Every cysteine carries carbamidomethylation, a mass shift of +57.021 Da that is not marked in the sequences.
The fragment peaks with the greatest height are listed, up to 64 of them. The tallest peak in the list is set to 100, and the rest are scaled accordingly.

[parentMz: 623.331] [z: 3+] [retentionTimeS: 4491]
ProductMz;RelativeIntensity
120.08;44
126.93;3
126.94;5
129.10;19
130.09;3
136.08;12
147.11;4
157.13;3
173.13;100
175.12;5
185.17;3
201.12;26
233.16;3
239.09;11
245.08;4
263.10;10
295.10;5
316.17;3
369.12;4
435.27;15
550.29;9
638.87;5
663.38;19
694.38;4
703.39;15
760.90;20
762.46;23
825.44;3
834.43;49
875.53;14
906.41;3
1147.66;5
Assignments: 175.12 y1 +R; 435.27 y3 +LF; 550.29 y4 +D; 663.38 y5 +L; 762.46 y6 +V; 875.53 y7 +I; 638.87 y11++; 703.39 y12++ +E; 760.90 y13++ +D; 834.43 y14++ +F; 201.12 b2 +SL; 694.38 y12-H2O++; 825.44 y14-H2O++; 173.13 a2; 245.08 int(DE); 263.10 int(FD); 120.08 immonium F
Proposed peptides:
* SLFDEEGSKIVLDLFR (0.99)
Modifications: none | Molecular formula: C85H134N20O27 | Calculated monoisotopic mass: 1866.9727 Da | Bond coverage: 10 of 15 | Order taken from the database: S1-L2, E6-K9, L14-F15

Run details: Peptides were produced with trypsin as the protease. Acquired with HCD fragmentation.